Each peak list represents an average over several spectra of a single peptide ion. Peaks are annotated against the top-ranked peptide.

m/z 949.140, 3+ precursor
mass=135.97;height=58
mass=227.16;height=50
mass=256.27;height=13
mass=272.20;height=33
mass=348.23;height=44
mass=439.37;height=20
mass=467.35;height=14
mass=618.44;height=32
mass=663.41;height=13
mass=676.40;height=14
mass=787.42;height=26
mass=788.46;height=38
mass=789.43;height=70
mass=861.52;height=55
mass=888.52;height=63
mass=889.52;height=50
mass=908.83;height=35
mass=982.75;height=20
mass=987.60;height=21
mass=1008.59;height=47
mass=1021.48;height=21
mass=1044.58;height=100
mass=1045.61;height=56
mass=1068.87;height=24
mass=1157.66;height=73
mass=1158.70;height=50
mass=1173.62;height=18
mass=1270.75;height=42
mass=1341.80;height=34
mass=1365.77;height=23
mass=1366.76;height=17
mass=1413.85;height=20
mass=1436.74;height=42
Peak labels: b5-NH3 at 467.35 | y14^2 or b16^2 at 788.46 | y6 at 789.43 | y7 at 888.52 | y18^2 at 982.75 | y8 at 987.60 | y9 at 1044.58 | y9+i at 1045.61 | y20^2 at 1068.87 | y10 at 1157.66 | y10+i at 1158.70 | y11 or b13 at 1270.75 | y12 at 1341.80
Putative peptide: LVLASPETATDGDYAAILGVVGHEYFH, probability 90%
Chemical formula: C130H193N31O41
Calculated monoisotopic mass: 2844.3970 Da
Order not fixed by the main ion series: L1-E7, T8-A9, T10-A15, A16-I17, G22-H27

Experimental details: Species of origin: Zea mays. Fragmentation used: HCD. Low-resolution MS/MS; allow 0.5 m/z on fragment masses.